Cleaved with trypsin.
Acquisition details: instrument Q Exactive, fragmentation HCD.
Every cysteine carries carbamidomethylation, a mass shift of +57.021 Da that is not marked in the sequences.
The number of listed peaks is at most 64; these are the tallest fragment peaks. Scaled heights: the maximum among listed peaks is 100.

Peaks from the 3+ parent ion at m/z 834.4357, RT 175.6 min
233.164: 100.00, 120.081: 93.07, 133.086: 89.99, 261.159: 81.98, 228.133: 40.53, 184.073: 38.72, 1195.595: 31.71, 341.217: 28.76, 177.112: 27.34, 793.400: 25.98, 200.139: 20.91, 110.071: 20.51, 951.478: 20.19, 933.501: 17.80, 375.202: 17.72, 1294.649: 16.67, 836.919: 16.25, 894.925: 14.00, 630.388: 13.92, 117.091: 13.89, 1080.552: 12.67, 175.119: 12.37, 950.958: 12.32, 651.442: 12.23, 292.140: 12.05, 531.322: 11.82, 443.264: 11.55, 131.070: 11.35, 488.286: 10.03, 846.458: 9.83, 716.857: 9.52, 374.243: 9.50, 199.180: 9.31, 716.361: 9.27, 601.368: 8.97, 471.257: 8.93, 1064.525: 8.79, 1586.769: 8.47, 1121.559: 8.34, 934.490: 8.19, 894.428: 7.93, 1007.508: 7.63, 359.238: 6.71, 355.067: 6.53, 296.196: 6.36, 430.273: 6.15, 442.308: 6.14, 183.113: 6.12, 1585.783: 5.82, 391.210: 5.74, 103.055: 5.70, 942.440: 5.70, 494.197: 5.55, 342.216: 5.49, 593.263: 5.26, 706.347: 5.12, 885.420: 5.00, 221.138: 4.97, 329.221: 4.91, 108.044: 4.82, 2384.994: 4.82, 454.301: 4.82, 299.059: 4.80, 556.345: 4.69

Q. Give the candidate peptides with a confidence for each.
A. FLINLIDSPGHVDFSSEVTAALR
How sure: 99%

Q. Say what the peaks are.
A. y(1) at 175.119; y(3) at 359.238; y(4) at 430.273; y(5) at 531.322; y(6) at 630.388; y(8) at 846.458; y(9) at 933.501; y(10) at 1080.552; y(11) at 1195.595; y(12) at 1294.649; y(13)++ at 716.361; y(15) at 1585.783; y(15)++ at 793.400; y(16)++ at 836.919; y(17)++ at 894.428; y(18)++ at 950.958; y(19)++ at 1007.508; y(20)++ at 1064.525; b(2) at 261.159; b(3) at 374.243; b(4) at 488.286; b(5) at 601.368; y(3)-NH3 at 342.216; y(17)-H2O++ at 885.420; y(18)-NH3++ at 942.440; b(4)-NH3 at 471.257; a(2) at 233.164; int IN-CO at 200.139; int IN at 228.133; int PGH at 292.140; int LIN at 341.217; int PGHV at 391.210; int LINL at 454.301; imm. H at 110.071; imm. F at 120.081; y(13)++ isotope at 716.857; y(17)++ isotope at 894.925

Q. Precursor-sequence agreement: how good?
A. The theoretical value, m/z 834.4393, yields a relative error of -4.4 ppm.